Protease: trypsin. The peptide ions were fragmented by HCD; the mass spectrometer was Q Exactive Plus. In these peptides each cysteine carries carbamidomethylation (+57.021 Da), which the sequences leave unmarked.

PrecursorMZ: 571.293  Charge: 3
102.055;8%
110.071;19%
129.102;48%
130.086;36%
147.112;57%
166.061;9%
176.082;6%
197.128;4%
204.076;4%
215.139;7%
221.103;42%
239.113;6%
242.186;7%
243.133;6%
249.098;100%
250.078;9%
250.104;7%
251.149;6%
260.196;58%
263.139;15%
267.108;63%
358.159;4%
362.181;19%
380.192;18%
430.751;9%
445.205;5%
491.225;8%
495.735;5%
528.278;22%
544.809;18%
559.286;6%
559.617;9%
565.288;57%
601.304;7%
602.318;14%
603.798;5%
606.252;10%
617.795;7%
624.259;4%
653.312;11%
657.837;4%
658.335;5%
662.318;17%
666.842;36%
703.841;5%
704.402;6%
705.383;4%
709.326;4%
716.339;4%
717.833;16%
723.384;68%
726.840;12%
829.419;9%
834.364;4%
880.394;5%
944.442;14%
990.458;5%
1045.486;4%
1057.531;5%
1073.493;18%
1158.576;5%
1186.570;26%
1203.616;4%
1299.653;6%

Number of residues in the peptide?
14 residues long.

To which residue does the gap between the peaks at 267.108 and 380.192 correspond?
The spacing of 113.084 matches leucine or isoleucine (L/I), whose residue mass is 113.084.

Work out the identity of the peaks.
  147.112 y1 +K
  260.196 y2 +L
  704.402 y6
  430.751 y7²⁺ +R
  544.809 y9²⁺ +LD
  602.318 y10²⁺ +D
  666.842 y11²⁺ +E
  723.384 y12²⁺ +L
  528.278 y13³⁺ +H
  267.108 b2 +EH
  380.192 b3 +L
  624.259 b5 +ED
  662.318 b11²⁺
  726.840 b12²⁺ +E
  129.102 y1-H2O
  130.086 y1-NH3
  242.186 y2-H2O
  657.837 y11-H2O²⁺
  658.335 y11-NH3²⁺
  249.098 b2-H2O
  362.181 b3-H2O
  491.225 b4-H2O
  606.252 b5-H2O
  834.364 b7-H2O
  990.458 b8-H2O
  495.735 b8-H2O²⁺
  617.795 b10-H2O²⁺
  653.312 b11-H2O²⁺
  717.833 b12-H2O²⁺
  102.055 a1
  239.113 a2
  565.288 p-H2O³⁺
  215.139 internal LE-CO
  243.133 internal LE
  251.149 internal HL
  358.159 internal LED
  445.205 internal PFAE
  110.071 immonium H

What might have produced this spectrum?
EHLEDLDRPFAELK
How sure: almost certain